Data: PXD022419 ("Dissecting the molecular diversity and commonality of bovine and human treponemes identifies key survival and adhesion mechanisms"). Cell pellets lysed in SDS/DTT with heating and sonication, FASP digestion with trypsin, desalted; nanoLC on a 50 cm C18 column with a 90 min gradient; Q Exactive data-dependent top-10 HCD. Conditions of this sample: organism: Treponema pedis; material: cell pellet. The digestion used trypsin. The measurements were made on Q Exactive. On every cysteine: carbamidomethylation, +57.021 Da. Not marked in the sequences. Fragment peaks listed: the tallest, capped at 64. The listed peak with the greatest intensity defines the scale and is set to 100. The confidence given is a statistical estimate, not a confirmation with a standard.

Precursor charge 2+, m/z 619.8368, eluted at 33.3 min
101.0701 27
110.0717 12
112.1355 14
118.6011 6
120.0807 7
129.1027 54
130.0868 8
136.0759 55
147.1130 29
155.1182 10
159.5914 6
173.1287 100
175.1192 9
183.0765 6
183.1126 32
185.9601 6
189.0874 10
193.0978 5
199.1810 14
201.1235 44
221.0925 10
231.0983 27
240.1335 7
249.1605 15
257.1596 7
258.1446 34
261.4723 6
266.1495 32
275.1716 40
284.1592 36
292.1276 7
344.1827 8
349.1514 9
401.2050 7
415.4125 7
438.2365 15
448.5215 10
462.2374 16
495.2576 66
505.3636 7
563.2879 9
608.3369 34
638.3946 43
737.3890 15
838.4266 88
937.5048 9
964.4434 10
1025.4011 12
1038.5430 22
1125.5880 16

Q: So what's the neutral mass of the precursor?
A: Subtract 1.00728 from the m/z and multiply the result by 2: 1237.659 Da.

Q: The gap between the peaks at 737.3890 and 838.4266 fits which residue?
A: Gap: 101.0376 | Match: threonine (T) | Residue mass: 101.0477

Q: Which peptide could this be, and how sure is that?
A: ISTVTEIGYQK 99%

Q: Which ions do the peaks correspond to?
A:
173.1287  a2
838.4266  y7
495.2576  y4
136.0759  imm Y
129.1027  y1-H2O
201.1235  b2
275.1716  y2
284.1592  b3-H2O
258.1446  y2-NH3
608.3369  y5
183.1126  b2-H2O
147.1130  y1
101.0701  imm Q
231.0983  TE internal
1038.5430  y9
1125.5880  y10
462.2374  IGYQ internal
438.2365  y3
737.3890  y6
189.0874  ST internal
221.0925  GY internal
563.2879  y10²⁺
937.5048  y8
349.1514  GYQ internal
130.0868  y1-NH3
344.1827  TEI internal
401.2050  TEIG internal
292.1276  YQ internal
257.1596  y2-H2O
193.0978  GY-CO internal

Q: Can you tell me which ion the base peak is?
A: The ion a2 gives the peak at m/z 173.1287; it corresponds to the first 2 residues (IS), charge 1+, minus CO.

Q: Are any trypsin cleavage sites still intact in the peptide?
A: None.